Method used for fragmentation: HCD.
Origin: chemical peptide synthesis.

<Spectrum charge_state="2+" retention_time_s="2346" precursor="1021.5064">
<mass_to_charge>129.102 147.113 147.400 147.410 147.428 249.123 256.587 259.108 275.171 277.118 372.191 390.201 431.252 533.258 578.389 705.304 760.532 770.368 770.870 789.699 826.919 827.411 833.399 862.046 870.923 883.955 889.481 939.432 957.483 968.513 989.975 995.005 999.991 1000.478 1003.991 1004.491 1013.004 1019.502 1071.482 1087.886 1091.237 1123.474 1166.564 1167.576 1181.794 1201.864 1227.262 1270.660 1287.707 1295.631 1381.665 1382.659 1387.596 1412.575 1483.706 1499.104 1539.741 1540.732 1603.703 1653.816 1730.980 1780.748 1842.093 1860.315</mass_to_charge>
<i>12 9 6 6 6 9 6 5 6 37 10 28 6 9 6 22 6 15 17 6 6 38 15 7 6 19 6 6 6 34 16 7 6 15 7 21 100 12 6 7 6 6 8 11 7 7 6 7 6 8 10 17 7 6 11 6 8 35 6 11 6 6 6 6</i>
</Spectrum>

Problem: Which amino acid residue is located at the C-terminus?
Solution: That is lysine (K).

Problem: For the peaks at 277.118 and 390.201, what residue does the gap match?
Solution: A gap of 113.083 fits leucine or isoleucine (L/I), residue mass 113.084.

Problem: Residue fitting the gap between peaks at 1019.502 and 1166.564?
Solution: The interval measures 147.062 and matches phenylalanine (F), residue mass 147.068.

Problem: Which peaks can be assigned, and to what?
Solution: 129.102 (y1-H2O); 147.113 (y1); 249.123 (a2); 259.108 (b2-H2O); 275.171 (y2); 277.118 (b2); 372.191 (b3-H2O); 390.201 (b3); 533.258 (y4); 705.304 (y6); 770.368 (y14(2+)); 770.870 (y14(2+) isotope); 826.919 (y15(2+)); 833.399 (y7); 1013.004 (precursor-NH3(2+)); 1019.502 (y9); 1166.564 (y10); 1167.576 (y10 isotope); 1381.665 (y12); 1382.659 (y12 isotope); 1539.741 (y14)

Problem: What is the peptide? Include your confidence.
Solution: EFILGTSQFSVKGDEEQK - 99%

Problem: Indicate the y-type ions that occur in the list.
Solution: y1, y2, y4, y6, y7, y9, y10, y12, y14 and y15.

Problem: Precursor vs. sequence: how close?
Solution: Error -1.1 ppm vs. calculated m/z 1021.5075.